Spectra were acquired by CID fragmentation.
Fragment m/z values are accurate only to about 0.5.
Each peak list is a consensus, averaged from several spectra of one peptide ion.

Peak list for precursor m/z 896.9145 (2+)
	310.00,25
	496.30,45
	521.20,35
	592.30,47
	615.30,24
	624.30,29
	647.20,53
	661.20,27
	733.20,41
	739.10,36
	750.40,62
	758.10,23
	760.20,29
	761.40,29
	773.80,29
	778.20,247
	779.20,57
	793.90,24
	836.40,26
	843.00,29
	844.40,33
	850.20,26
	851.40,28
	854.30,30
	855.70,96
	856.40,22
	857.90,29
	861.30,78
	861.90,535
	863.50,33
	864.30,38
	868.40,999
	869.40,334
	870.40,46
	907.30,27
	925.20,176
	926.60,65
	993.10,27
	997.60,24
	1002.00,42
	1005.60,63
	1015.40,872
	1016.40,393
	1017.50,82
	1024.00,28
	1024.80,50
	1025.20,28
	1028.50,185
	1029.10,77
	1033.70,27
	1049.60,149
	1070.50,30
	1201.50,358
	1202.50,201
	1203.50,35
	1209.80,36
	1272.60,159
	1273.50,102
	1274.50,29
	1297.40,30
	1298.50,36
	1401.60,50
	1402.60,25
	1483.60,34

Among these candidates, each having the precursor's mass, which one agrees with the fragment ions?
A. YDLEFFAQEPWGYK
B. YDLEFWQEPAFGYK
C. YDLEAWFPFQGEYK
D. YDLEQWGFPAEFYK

(C)
Matching b and y ions: 8 for A, 7 for B, 15 for C and 6 for D.

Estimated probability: 0.99
What each peak is: 310.00 (y(2)); 496.30 (y(4)); 624.30 (y(5)); 868.40 (y(7)); 1015.40 (y(8)); 1201.50 (y(9)); 1272.60 (y(10)); 1401.60 (y(11)); 521.20 (b(4)); 592.30 (b(5)); 778.20 (b(6)); 925.20 (b(7)); 1297.40 (b(10)); 1483.60 (b(12)); 851.40 (y(7)-NH3); 760.20 (b(6)-H2O); 907.30 (b(7)-H2O); 750.40 (a(6)); 779.20 (b(6) iso1); 869.40 (y(7) iso1); 1016.40 (y(8) iso1); 1202.50 (y(9) iso1); 1273.50 (y(10) iso1); 1402.60 (y(11) iso1)